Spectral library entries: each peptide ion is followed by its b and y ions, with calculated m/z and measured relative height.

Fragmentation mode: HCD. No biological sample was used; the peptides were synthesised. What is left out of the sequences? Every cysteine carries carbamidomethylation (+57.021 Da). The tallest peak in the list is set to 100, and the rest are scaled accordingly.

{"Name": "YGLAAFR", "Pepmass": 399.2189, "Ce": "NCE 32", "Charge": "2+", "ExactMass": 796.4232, "productMz": [175.119, 221.092, 322.187, 334.176, 393.224, 464.262, 577.346, 634.367], "rel_int": [27, 31, 8, 4, 31, 80, 35, 100], "assignment": ["y(1)", "b(2)", "y(2)", "b(3)", "y(3)", "y(4)", "y(5)", "y(6)"]}

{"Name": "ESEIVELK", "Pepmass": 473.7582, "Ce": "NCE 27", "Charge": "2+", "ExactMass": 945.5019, "productMz": [147.113, 217.082, 244.658, 260.197, 301.200, 346.124, 389.239, 409.237, 488.308, 601.392, 730.435, 817.467], "rel_int": [14, 7, 1, 38, 3, 4, 44, 1, 100, 42, 21, 8], "assignment": ["y(1)", "b(2)", "y(4)²⁺", "y(2)", "y(5)²⁺", "b(3)", "y(3)", "y(7)²⁺", "y(4)", "y(5)", "y(6)", "y(7)"]}

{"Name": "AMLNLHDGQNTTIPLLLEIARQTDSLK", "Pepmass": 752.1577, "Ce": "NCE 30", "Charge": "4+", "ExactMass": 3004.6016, "productMz": [147.113, 203.085, 260.197, 316.169, 347.229, 430.212, 462.256, 532.982, 547.756, 580.817, 598.280, 637.359, 680.355, 693.901, 750.443, 772.423, 795.382, 798.970, 821.778, 847.463, 852.403, 855.512, 859.473, 897.487, 906.035, 918.500, 923.498, 935.182, 956.559, 980.462, 1013.581, 1031.584, 1094.505, 1160.627, 1163.634, 1273.711], "rel_int": [6, 11, 3, 2, 11, 2, 2, 15, 4, 2, 4, 4, 3, 12, 6, 2, 2, 100, 4, 2, 1, 13, 2, 5, 11, 2, 3, 12, 3, 5, 2, 2, 3, 3, 2, 2], "assignment": ["y(1)", "b(2)", "y(2)", "b(3)", "y(3)", "b(4)", "y(4)", "y(14)³⁺", "b(10)²⁺", "y(10)²⁺", "b(11)²⁺", "y(11)²⁺", "b(6)", "y(12)²⁺", "y(13)²⁺", "b(21)³⁺", "b(7)", "y(14)²⁺", "y(22)³⁺", "y(7)", "b(8)", "y(15)²⁺", "y(23)³⁺", "y(24)³⁺", "y(16)²⁺", "y(8)", "b(17)²⁺", "y(25)³⁺", "y(17)²⁺", "b(9)", "y(18)²⁺", "y(9)", "b(10)", "y(10)", "y(21)²⁺", "y(11)"]}

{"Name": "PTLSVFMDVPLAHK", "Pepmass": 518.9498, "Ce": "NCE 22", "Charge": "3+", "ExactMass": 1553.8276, "productMz": [147.113, 199.108, 283.176, 284.172, 312.192, 332.711, 390.224, 399.224, 455.744, 468.293, 498.292, 529.279, 565.346, 578.813, 622.329, 645.361, 664.414, 678.871, 704.868, 729.395, 776.401, 779.441, 891.428, 910.482, 990.496, 1057.550], "rel_int": [2, 6, 38, 3, 2, 20, 2, 3, 10, 3, 17, 7, 100, 1, 8, 29, 8, 20, 3, 13, 1, 24, 66, 9, 7, 1], "assignment": ["y(1)", "b(2)", "y(5)²⁺", "y(2)", "b(3)", "y(6)²⁺", "y(7)²⁺", "b(4)", "y(8)²⁺", "y(4)", "b(5)", "y(9)²⁺", "y(5)", "y(10)²⁺", "y(11)²⁺", "b(6)", "y(6)", "y(12)²⁺", "b(13)²⁺", "y(13)²⁺", "b(7)", "y(7)", "b(8)", "y(8)", "b(9)", "y(9)"]}

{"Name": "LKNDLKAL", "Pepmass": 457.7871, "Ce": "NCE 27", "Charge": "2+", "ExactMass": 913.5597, "productMz": [132.102, 203.139, 242.186, 331.234, 356.229, 356.721, 392.240, 401.245, 444.318, 471.256, 559.345, 584.340, 673.388, 712.435, 783.472, 801.483], "rel_int": [12, 28, 42, 16, 8, 9, 35, 69, 17, 22, 9, 15, 100, 22, 10, 20], "assignment": ["y(1)", "y(2)", "b(2)", "y(3)", "b(3)", "b(6)²⁺", "b(7)²⁺", "y(7)²⁺", "y(4)", "b(4)", "y(5)", "b(5)", "y(6)", "b(6)", "b(7)", "y(7)"]}